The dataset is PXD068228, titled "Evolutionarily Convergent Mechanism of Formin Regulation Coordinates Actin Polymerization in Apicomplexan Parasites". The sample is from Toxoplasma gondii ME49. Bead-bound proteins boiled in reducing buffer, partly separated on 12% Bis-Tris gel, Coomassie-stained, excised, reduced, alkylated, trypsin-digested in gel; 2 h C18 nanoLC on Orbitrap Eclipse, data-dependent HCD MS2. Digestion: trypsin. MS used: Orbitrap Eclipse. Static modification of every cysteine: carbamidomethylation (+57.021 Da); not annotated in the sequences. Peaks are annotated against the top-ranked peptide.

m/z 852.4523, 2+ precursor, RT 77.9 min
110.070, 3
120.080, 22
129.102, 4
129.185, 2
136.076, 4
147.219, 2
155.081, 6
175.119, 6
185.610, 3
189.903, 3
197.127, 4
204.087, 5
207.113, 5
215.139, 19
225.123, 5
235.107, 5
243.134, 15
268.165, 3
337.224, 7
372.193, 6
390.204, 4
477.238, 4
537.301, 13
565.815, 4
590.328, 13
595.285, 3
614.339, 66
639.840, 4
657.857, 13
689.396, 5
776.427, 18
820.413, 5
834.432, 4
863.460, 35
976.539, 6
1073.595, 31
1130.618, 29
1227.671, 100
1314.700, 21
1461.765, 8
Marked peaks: 175.119 (y1 +R), 590.328 (y5), 689.396 (y6 +V), 776.427 (y7 +S), 863.460 (y8 +S), 976.539 (y9 +L), 1073.595 (y10 +P), 537.301 (y10++), 1130.618 (y11 +G), 565.815 (y11++), 1227.671 (y12 +P), 614.339 (y12++), 1314.700 (y13 +S), 657.857 (y13++), 1461.765 (y14 +F), 243.134 (b2 +EI), 390.204 (b3 +F), 477.238 (b4 +S), 225.123 (b2-H2O), 372.193 (b3-H2O), 215.139 (a2), 155.081 (internal-PG), 207.113 (internal-FS-CO), 235.107 (internal-FS), 268.165 (internal-GPL), 120.080 (F immonium)
Assignment: EIFSPGPLSSVSTQVR
How sure: very high, 99%
Theoretical neutral mass: 1702.8890 Da; Mass error: +0.6 ppm; Share of listed intensity explained: 89%; Backbone bonds with an ion: 11 of 15; Protein: WD domain, G-beta repeat-containing protein (TGME49_248290, S8G9M5); Protein positions: 2326-2341; Species: Toxoplasma gondii; Measured neutral mass: 1702.890 Da